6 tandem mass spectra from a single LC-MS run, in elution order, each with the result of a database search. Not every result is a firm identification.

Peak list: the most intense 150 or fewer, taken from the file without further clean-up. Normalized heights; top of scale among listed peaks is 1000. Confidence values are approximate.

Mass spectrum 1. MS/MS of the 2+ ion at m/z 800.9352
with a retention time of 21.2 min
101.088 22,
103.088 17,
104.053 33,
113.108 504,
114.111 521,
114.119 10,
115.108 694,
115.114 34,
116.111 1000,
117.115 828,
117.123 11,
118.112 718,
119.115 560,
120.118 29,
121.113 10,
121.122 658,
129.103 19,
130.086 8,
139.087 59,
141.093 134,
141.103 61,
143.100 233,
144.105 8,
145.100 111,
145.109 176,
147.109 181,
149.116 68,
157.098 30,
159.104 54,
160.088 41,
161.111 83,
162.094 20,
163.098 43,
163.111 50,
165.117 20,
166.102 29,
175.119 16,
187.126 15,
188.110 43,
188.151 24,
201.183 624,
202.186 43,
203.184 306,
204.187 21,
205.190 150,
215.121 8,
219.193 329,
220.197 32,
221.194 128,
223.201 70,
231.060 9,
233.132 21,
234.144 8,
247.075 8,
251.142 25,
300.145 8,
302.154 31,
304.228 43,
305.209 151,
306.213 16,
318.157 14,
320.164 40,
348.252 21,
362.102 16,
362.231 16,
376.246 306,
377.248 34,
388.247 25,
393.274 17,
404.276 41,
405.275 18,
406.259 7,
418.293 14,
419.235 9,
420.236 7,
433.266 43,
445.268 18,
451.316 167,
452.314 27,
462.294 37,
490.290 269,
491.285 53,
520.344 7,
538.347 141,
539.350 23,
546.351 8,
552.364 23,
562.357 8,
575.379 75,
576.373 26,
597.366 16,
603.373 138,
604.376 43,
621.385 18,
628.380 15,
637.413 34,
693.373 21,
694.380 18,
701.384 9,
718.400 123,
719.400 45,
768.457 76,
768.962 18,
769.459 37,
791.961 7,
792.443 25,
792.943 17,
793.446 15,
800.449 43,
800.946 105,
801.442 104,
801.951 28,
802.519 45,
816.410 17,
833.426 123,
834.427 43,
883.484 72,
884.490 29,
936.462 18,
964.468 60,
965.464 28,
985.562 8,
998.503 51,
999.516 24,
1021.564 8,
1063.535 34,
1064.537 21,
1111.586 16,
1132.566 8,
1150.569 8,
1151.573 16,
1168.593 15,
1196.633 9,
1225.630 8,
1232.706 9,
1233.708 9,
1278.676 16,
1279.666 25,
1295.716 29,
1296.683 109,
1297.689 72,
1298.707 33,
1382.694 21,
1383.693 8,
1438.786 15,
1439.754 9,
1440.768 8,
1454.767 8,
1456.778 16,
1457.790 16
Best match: (itraq8)-ANLN(deam)DMVSK(itraq8) (99%)
Calculated monoisotopic mass: 1599.8752 Da; Taxon: Microcystis aeruginosa
Identified fragments: 451.316: y1+, 538.347: y2+, 637.413: y3+, 768.457: y4+, 883.484: y5+, 998.503: y6+, 1111.586: y7+, 1225.630: y8+, 376.246: b1+, 490.290: b2+, 603.373: b3+, 718.400: b4+, 833.426: b5+, 964.468: b6+, 1063.535: b7+, 1150.569: b8+, 520.344: y2-H2O+, 701.384: b4-NH3+, 816.410: b5-NH3+, 1132.566: b8-H2O+, 348.252: a1+, 462.294: a2+, 575.379: a3+, 800.946: precursor++, 362.102: int N(deam)DM, 104.053: imm. M, 305.209: cleaved tag, 113.108: reporter, 114.111: reporter, 114.119: reporter, 115.108: reporter, 115.114: reporter, 116.111: reporter, 117.115: reporter, 118.112: reporter, 119.115: reporter, 120.118: reporter, 121.113: reporter, 121.122: reporter, 306.213: cleaved tag isotope, 377.248: b1+ isotope, 539.350: y2+ isotope, 604.376: b3+ isotope, 719.400: b4+ isotope, 769.459: y4+ isotope, 801.442: precursor++ isotope, 834.427: b5+ isotope, 884.490: y5+ isotope, 965.464: b6+ isotope, 1064.537: b7+ isotope

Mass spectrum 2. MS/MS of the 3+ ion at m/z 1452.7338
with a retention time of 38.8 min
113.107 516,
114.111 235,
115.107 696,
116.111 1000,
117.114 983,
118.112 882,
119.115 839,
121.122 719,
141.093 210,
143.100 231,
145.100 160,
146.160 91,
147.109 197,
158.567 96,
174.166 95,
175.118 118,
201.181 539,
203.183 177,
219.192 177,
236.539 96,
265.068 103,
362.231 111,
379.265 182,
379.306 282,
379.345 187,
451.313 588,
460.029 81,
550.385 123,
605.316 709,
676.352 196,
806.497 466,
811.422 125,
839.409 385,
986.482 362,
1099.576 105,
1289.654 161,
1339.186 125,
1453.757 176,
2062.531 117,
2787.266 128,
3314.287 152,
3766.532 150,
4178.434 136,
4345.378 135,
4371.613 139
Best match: (itraq8)-GQDAYFLQTNGTLPEQMEPDRPLIWNNN(deam)GQAVK(itraq8) with an M+2 precursor (65%) or (itraq8)-GQDAYFLQTN(deam)GTLPEQMEPDRPLIWNNNGQAVK(itraq8) with an M+2 precursor (15%)
Taxon: Microcystis aeruginosa
Identified fragments, assuming the first: 451.313: y1+, 550.385: y2+, 806.497: y5+, 362.231: b1+, 605.316: b3+, 676.352: b4+, 839.409: b5+, 986.482: b6+, 811.422: a5+, 113.107: reporter, 114.111: reporter, 115.107: reporter, 116.111: reporter, 117.114: reporter, 118.112: reporter, 119.115: reporter, 121.122: reporter

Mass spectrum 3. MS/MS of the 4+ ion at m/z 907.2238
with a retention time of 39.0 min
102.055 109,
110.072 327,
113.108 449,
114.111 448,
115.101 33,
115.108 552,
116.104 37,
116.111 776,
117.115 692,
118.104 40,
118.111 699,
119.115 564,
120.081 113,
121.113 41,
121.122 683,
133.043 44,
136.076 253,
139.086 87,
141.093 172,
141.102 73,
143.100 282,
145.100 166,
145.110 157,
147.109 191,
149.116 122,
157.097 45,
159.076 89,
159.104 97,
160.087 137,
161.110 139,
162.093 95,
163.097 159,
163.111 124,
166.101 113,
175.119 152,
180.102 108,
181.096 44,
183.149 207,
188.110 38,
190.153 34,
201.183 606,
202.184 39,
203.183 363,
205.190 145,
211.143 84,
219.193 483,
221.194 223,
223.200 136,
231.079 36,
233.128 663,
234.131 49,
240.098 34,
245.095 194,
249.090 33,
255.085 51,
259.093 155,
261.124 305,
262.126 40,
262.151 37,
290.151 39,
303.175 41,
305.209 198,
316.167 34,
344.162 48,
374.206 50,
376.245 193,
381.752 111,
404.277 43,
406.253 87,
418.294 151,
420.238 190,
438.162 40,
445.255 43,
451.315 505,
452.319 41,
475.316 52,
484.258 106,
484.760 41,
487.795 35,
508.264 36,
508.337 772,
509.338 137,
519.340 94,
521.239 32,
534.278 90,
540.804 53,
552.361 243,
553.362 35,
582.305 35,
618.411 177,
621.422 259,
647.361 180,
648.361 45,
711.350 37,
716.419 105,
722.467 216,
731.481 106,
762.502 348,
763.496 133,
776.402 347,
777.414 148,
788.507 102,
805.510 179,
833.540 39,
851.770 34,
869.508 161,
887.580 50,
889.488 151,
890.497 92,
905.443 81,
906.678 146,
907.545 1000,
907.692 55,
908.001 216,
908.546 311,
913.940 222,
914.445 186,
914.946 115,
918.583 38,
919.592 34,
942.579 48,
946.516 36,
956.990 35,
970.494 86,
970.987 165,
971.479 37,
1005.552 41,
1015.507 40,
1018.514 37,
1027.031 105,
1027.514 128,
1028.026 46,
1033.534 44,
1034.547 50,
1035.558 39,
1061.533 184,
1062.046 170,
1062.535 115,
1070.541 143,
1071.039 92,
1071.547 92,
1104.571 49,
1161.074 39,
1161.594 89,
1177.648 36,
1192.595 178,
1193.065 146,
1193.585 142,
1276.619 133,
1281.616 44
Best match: (itraq8)-DNLELGSAGN(deam)GIDGSHILSPMPYLM(ox)TLGK(itraq8) (75%) or (itraq8)-DNLELGSAGNGIDGSHILSPMPYLM(ox)TLGK(itraq8) with an M+1 precursor (10%)
Deamidation and a 13C precursor both add about 1 Da.
Taxon: Microcystis aeruginosa
Identified fragments, assuming the first: 451.315: y1+, 508.337: y2+, 621.422: y3+, 722.467: y4+, 869.508: y5+, 420.238: b1+, 534.278: b2+, 647.361: b3+, 776.402: b4+, 889.488: b5+, 946.516: b6+, 1033.534: b7+, 1104.571: b8+, 1161.594: b9+, 1276.619: b10+, 1192.595: b21++, 918.583: y6-CH4SO+, 1005.552: a7+, 374.206: int PYL, 521.239: int PYLM(ox), 102.055: imm. E, 110.072: imm. H, 136.076: imm. Y, 305.209: cleaved tag, 113.108: reporter, 114.111: reporter, 115.108: reporter, 116.104: reporter, 116.111: reporter, 117.115: reporter, 118.104: reporter, 118.111: reporter, 119.115: reporter, 121.113: reporter, 121.122: reporter, 452.319: y1+ isotope, 509.338: y2+ isotope, 648.361: b3+ isotope, 890.497: b5+ isotope, 919.592: y6-CH4SO+ isotope

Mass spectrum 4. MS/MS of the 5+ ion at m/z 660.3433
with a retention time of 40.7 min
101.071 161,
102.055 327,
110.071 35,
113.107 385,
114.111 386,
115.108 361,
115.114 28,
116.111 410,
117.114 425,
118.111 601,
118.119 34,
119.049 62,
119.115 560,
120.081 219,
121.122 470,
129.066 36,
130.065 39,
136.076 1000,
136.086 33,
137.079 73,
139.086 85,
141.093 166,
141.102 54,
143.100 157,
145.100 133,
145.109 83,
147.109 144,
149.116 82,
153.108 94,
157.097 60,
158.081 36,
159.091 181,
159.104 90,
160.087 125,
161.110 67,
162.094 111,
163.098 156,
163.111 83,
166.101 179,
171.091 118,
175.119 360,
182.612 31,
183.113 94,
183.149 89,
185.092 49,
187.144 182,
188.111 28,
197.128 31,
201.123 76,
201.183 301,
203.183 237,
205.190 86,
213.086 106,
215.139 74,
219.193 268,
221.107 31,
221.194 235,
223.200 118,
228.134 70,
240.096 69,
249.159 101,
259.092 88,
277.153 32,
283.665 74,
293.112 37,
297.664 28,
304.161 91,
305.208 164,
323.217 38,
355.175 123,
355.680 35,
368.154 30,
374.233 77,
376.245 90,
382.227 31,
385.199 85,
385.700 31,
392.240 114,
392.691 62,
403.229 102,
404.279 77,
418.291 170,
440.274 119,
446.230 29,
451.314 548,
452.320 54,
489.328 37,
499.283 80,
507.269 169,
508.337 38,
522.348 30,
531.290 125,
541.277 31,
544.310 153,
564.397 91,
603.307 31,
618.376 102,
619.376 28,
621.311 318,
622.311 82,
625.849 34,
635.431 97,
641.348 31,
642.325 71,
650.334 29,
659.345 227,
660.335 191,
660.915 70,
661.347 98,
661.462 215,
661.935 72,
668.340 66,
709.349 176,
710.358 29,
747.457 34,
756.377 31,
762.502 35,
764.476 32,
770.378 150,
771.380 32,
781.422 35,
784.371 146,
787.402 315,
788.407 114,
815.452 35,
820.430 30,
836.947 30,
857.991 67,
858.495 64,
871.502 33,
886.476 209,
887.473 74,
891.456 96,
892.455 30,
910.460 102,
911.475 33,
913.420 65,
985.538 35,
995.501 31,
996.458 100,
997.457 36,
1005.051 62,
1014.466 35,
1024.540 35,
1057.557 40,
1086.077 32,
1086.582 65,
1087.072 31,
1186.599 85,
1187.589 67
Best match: (itraq8)-SN(deam)NYETLYILRPDLGEEVVQQQVER (95%)
Calculated monoisotopic mass: 3296.6832 Da; Taxon: Microcystis aeruginosa
Identified fragments: 175.119: y1+, 304.161: y2+, 403.229: y3+, 531.290: y4+, 787.402: y6+, 886.476: y7+, 985.538: y8+, 891.456: y15++, 1086.077: y18++, 392.240: b1+, 507.269: b2+, 621.311: b3+, 784.371: b4+, 913.420: b5+, 1014.466: b6+, 836.947: b11++, 642.325: y5-NH3+, 770.378: y6-NH3+, 385.199: y6-H2O++, 756.377: y13-NH3++, 603.307: b3-H2O+, 996.458: b6-H2O+, 101.071: imm. Q, 102.055: imm. E, 136.076: imm. Y, 113.107: reporter, 114.111: reporter, 115.108: reporter, 115.114: reporter, 116.111: reporter, 117.114: reporter, 118.111: reporter, 118.119: reporter, 119.115: reporter, 121.122: reporter, 137.079: imm. Y isotope, 385.700: y6-H2O++ isotope, 622.311: b3+ isotope, 771.380: y6-NH3+ isotope, 788.407: y6+ isotope, 887.473: y7+ isotope, 997.457: b6-H2O+ isotope, 1086.582: y18++ isotope

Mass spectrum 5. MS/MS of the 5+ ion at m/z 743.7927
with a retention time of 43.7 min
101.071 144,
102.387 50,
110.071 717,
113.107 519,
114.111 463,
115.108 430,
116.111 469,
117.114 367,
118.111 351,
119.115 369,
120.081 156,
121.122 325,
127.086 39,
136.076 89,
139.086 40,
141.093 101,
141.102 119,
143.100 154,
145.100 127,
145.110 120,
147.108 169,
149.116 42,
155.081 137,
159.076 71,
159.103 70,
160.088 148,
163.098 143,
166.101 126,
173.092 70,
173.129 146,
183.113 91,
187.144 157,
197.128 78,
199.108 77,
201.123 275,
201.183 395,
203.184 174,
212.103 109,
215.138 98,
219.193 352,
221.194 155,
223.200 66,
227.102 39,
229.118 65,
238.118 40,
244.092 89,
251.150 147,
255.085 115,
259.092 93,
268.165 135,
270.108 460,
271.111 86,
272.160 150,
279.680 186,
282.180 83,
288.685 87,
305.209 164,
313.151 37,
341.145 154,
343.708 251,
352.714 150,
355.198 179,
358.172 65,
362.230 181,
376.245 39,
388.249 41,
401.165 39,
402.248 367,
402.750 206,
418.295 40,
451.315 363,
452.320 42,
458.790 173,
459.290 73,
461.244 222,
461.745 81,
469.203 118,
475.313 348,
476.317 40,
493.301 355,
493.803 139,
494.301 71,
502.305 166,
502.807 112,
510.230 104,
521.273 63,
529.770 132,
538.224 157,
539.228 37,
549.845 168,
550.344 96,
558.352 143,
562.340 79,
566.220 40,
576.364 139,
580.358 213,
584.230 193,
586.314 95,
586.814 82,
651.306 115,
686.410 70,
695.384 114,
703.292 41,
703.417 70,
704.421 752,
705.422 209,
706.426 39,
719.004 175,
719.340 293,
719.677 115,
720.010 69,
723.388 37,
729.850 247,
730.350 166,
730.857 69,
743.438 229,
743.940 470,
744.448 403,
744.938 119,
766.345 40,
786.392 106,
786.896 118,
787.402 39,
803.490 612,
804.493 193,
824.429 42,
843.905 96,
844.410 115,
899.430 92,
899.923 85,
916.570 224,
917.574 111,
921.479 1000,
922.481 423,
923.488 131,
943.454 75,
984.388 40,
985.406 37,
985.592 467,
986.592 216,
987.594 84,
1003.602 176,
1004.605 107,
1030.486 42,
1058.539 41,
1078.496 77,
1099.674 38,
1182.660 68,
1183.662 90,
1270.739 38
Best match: (itraq8)-GLTQVLSIATLGTPGDAQDLGDDLHPEDEK(itraq8) with an M+1 precursor (98%)
Calculated monoisotopic mass: 3712.9257 Da; Taxon: Microcystis aeruginosa
Identified fragments: 451.315: y1+, 580.358: y2+, 695.384: y3+, 824.429: y4+, 921.479: y5+, 461.244: y5++, 1058.539: y6+, 529.770: y6++, 586.314: y7++, 729.850: y10++, 786.392: y11++, 843.905: y12++, 943.454: y14++, 719.004: y17+++, 362.230: b1+, 475.313: b2+, 576.364: b3+, 704.421: b4+, 803.490: b5+, 916.570: b6+, 1003.602: b7+, 899.430: y13-NH3++, 558.352: b3-H2O+, 686.410: b4-H2O+, 985.592: b7-H2O+, 127.086: int PG-CO, 155.081: int PG, 159.076: int GT, 173.092: int AT, 173.129: int LS-CO, 183.113: int LS-H2O, 187.144: int LT-CO, 197.128: int LT-H2O, 199.108: int TP, 201.123: int LS, 215.138: int LT, 227.102: int PE, 229.118: int DL, 244.092: int QD, 251.150: int LH, 270.108: int PGD, 272.160: int SIA, 313.151: int GTPG, 341.145: int PGDA, 401.165: int DLGD, 469.203: int PGDAQ, 584.230: int PGDAQD, 101.071: imm. Q, 110.071: imm. H, 305.209: cleaved tag, 113.107: reporter, 114.111: reporter, 115.108: reporter, 116.111: reporter, 117.114: reporter, 118.111: reporter, 119.115: reporter, 121.122: reporter, 271.111: int PGD isotope, 452.320: y1+ isotope, 461.745: y5++ isotope, 476.317: b2+ isotope, 586.814: y7++ isotope, 705.422: b4+ isotope, 706.426: b4+ 2nd isotope, 719.340: y17+++ isotope, 719.677: y17+++ 2nd isotope, 720.010: y17+++ 3rd isotope, 730.350: y10++ isotope, 730.857: y10++ 2nd isotope, 786.896: y11++ isotope, 787.402: y11++ 2nd isotope, 804.493: b5+ isotope, 844.410: y12++ isotope, 899.923: y13-NH3++ isotope, 917.574: b6+ isotope, 922.481: y5+ isotope, 923.488: y5+ 2nd isotope, 986.592: b7-H2O+ isotope, 987.594: b7-H2O+ 2nd isotope, 1004.605: b7+ isotope

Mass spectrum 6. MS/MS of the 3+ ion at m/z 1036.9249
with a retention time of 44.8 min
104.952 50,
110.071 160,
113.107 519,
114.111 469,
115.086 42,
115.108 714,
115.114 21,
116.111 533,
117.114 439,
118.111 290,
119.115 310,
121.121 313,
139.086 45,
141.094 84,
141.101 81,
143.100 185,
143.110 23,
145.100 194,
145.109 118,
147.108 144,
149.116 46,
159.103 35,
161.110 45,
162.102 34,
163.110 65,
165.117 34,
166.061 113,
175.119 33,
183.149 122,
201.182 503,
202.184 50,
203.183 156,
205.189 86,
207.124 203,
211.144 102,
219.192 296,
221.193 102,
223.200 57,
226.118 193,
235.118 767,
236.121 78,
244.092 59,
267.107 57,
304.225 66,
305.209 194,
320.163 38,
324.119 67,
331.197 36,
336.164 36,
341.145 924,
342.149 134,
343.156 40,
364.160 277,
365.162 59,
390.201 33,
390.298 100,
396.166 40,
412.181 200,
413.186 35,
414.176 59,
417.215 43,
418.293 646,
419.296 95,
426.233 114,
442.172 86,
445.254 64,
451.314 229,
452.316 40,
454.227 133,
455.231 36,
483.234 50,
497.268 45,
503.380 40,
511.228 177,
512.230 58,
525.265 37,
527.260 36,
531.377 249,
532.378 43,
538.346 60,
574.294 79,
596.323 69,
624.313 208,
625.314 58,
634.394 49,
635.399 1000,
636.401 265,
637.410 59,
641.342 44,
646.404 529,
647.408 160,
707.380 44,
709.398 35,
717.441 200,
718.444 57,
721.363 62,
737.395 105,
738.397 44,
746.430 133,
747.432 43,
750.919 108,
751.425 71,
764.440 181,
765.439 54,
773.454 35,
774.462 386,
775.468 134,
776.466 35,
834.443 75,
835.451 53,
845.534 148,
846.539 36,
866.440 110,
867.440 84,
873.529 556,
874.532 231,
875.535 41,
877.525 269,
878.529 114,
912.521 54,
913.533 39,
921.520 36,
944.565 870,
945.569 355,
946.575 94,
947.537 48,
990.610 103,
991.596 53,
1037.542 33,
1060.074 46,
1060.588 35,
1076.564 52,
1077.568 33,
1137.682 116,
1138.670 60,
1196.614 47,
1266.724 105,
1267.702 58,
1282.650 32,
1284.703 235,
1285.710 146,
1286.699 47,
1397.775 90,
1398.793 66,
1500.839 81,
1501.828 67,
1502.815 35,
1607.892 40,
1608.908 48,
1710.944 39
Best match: (itraq8)-LLDAGVAPQDIPLPHEFILEPSK(itraq8) with an M+1 precursor (99%)
Calculated monoisotopic mass: 3106.7528 Da; Taxon: Microcystis aeruginosa
Identified fragments: 451.314: y1+, 538.346: y2+, 635.399: y3+, 764.440: y4+, 877.525: y5+, 990.610: y6+, 1137.682: y7+, 1266.724: y8+, 1500.839: y10+, 750.919: y10++, 1710.944: y12+, 912.521: y13++, 418.293: b1+, 531.377: b2+, 646.404: b3+, 717.441: b4+, 774.462: b5+, 873.529: b6+, 944.565: b7+, 1284.703: b10+, 1397.775: b11+, 921.520: b15++, 746.430: y4-H2O+, 390.298: a1+, 503.380: a2+, 845.534: a6+, 183.149: int IP-CO, 207.124: int PH-CO, 211.144: int IP, 226.118: int PQ, 235.118: int PH, 244.092: int QD, 267.107: int HE, 341.145: int PQD, 343.156: int DAGV, 364.160: int PHE, 390.201: int EFI, 396.166: int HEF-H2O, 412.181: int APQD, 414.176: int HEF, 445.254: int PLPH, 454.227: int PQDI, 511.228: int PHEF, 527.260: int HEFI, 574.294: int PLPHE, 624.313: int PHEFI, 721.363: int PLPHEF, 737.395: int PHEFIL, 110.071: imm. H, 305.209: cleaved tag, 113.107: reporter, 114.111: reporter, 115.108: reporter, 115.114: reporter, 116.111: reporter, 117.114: reporter, 118.111: reporter, 119.115: reporter, 121.121: reporter, 236.121: int PH isotope, 342.149: int PQD isotope, 365.162: int PHE isotope, 413.186: int APQD isotope, 419.296: b1+ isotope, 452.316: y1+ isotope, 455.231: int PQDI isotope, 512.230: int PHEF isotope, 532.378: b2+ isotope, 625.314: int PHEFI isotope, 636.401: y3+ isotope, 637.410: y3+ 2nd isotope, 647.408: b3+ isotope, 718.444: b4+ isotope, 738.397: int PHEFIL isotope, 747.432: y4-H2O+ isotope, 751.425: y10++ isotope, 765.439: y4+ isotope, 775.468: b5+ isotope, 776.466: b5+ 2nd isotope, 846.539: a6+ isotope, 874.532: b6+ isotope, 875.535: b6+ 2nd isotope, 878.529: y5+ isotope, 945.569: b7+ isotope, 946.575: b7+ 2nd isotope, 1285.710: b10+ isotope

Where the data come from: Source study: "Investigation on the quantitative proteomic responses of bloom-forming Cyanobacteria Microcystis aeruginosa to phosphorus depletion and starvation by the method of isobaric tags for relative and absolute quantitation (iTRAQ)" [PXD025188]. Sampled organism(s): Microcystis aeruginosa. Experimental condition: strain: FACHB-905; material: cells; medium: BG-11 with varied phosphorus; time: 7 days; mixed conditions: phosphorus 5.4 mg/L (2 replicates), 0.054 mg/L (3 replicates), 0 mg/L (3 replicates); fraction: SCX fraction 7. The peptides come from proteins digested with trypsin. Instrument: Q Exactive HF (fragmentation by HCD).